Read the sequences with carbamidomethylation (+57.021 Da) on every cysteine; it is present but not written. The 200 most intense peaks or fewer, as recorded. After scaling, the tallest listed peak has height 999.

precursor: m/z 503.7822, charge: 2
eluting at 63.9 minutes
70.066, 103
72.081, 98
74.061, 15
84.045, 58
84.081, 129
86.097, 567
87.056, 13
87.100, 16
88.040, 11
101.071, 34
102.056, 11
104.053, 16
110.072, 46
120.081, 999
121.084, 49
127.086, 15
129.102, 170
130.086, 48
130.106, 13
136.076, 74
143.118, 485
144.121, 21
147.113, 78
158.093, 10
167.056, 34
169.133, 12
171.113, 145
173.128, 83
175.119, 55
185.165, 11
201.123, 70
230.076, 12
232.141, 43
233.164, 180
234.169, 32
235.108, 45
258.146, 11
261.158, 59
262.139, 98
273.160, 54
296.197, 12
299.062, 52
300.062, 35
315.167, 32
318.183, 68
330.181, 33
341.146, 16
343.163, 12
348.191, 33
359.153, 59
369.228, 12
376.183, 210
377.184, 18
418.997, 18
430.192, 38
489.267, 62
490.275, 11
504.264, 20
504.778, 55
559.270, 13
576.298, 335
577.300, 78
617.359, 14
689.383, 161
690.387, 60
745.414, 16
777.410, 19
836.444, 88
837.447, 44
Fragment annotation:
y1	147.113
y2	262.139
y4	489.267
y7	836.444
b2	171.113
b6	617.359
b7	745.414
y1-18	129.102
y1-17	130.086
a2	143.118
internal VQD	343.163
internal LAY	348.191
V immonium	72.081
Q-17 immonium	84.045
K-17 immonium	84.081
L/I immonium	86.097
D immonium	88.040
Q immonium	101.071
Y immonium	136.076
L/I immonium 13C	87.100
y1-18 13C	130.106
a2 13C	144.121
y4 13C	490.275
y7 13C	837.447
Likeliest peptide: LGLAYVQDK
Probability: 0.95
Error: +0.3 ppm
Share of listed intensity explained: 41%
Cleavages seen: 5 of 8
From protein: Uncharacterized protein (DPMN_120531, A0A9D4GP54)
Location: 443-451
Protein's organism: Dreissena polymorpha
Observed mass: 1005.550 Da

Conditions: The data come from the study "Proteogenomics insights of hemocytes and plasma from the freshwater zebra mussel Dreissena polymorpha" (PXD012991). Sampled organism(s): Dreissena polymorpha. The digestion used trypsin. MS used: Q Exactive.